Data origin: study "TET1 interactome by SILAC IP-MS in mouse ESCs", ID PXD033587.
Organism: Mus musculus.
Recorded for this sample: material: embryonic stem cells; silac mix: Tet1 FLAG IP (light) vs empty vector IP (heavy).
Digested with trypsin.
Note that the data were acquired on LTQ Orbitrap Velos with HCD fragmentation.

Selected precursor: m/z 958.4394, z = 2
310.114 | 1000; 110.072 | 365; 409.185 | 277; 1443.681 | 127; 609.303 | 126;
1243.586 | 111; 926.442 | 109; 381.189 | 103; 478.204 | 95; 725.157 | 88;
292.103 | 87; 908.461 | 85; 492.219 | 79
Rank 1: DGHVSLQEYM(ox)AFM(ox)ISR
Conf.: 60%
Labelled peaks: {"110.072": "imm H", "292.103": "b3-H2O", "310.114": "b3", "381.189": "a4", "409.185": "b4", "478.204": "b5-H2O", "609.303": "b6", "926.442": "parent-CH4SO++"}